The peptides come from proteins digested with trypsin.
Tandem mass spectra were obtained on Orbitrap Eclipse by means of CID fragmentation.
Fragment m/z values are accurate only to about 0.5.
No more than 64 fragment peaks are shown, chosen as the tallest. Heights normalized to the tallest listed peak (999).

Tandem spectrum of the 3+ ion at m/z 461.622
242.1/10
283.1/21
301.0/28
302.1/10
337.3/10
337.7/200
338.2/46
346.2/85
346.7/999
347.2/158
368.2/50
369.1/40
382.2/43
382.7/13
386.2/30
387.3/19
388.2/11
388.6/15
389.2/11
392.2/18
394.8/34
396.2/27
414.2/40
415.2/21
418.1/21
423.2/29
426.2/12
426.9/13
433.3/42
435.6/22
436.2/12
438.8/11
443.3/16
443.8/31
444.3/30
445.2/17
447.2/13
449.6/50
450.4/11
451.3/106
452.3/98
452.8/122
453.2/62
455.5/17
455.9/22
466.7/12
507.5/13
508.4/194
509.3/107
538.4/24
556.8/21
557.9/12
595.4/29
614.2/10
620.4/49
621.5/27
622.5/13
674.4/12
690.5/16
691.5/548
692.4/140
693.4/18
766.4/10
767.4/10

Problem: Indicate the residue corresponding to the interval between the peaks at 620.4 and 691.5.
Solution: It works out to 71.1, which fits alanine (A) (residue mass 71.0).

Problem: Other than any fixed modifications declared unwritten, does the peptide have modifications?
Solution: Yes, it carries a TMTpro tag on the N-terminus and a TMTpro tag on K8.

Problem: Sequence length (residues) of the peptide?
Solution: It contains 8 residues.

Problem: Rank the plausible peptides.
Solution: (tmtpro)-TTLAPGSK(tmtpro)
Match probability: 0.99
Other possibilities: none close

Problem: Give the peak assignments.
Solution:
b4++	346.2
y5++	382.2
b5++	394.8
b6++	423.2
y1-H2O	433.3
y1	451.3
y2	538.4
y3	595.4
b3	620.4
b3 13C	621.5
b4	691.5

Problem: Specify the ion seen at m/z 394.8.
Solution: Identity of m/z 394.8: b5++ - the first 5 residues (TTLAP), charge 2+.

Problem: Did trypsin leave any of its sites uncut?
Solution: No.

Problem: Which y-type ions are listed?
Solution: y1, y2, y3 and y5.